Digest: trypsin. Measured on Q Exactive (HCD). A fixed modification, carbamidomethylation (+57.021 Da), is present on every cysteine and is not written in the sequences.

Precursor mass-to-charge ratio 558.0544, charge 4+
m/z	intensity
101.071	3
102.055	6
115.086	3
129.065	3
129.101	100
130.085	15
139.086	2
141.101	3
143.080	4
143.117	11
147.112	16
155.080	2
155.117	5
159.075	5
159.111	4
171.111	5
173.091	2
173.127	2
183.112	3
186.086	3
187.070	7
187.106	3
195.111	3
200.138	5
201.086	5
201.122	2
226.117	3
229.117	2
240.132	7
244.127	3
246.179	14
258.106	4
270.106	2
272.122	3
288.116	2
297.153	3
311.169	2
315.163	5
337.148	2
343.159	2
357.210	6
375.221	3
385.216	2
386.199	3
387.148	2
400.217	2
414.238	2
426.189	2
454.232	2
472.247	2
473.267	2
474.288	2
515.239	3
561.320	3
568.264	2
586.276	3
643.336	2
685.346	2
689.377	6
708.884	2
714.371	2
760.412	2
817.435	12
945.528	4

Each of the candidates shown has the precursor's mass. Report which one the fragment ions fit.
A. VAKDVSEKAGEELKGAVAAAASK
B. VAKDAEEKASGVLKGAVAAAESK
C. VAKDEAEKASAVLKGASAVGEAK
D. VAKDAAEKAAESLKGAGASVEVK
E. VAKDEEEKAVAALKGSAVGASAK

D, sequence VAKDAAEKAAESLKGAGASVEVK.

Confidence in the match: 99%
Peak assignments:
102.06: imm. E
129.10: y1-H2O
130.09: y1-NH3
141.10: b3-H2O²⁺
143.12: a2
147.11: y1
171.11: b2
186.09: internal GAG
246.18: y2
258.11: internal DAA
270.11: internal AES-H2O
272.12: internal AAE
288.12: internal AES
315.16: internal AKD
357.21: y3-H2O
375.22: y3
386.20: internal AKDA
387.15: internal DAAE
400.22: y9-H2O²⁺
473.27: y10²⁺
474.29: y4
561.32: y5
685.35: b7
689.38: y7
708.88: y15²⁺
760.41: y8
817.44: y9
945.53: y10